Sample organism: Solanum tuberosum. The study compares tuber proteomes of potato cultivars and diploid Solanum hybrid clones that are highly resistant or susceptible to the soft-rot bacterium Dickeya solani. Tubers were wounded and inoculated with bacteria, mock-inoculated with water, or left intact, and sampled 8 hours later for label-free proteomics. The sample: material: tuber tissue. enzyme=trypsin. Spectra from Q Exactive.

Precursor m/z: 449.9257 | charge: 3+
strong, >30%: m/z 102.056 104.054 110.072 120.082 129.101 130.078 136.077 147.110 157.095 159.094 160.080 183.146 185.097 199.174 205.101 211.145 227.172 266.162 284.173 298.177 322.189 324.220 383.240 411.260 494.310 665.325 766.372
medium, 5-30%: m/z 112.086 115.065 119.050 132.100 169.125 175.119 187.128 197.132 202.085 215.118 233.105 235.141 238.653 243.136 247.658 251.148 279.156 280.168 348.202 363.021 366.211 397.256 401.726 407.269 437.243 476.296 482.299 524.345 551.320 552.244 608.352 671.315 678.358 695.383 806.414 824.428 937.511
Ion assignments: Imm-E 102.056, Imm-H 110.072, y1-H2O+ 129.101, a2+ 157.095, y4++ 247.658, y2-H2O+ 266.162, b3-H2O+ 280.168, y2+ 284.173, b3+ 298.177, int(PIH) 348.202, y3+ 397.256, b4+ 411.260, y4-H2O+ 476.296, y4+ 494.310, b5+ 524.345, y5+ 608.352, y6-NH3+ 678.358, y6+ 695.383, y7-H2O+ 806.414, y7+ 824.428, y8+ 937.511
Call: SPLLLESNPIHK
Assignment confidence: 99%
Lower-ranked matches: -
Mods: none | Calculated mass: 1346.7558 Da | Backbone bonds with an ion: 8 of 11 | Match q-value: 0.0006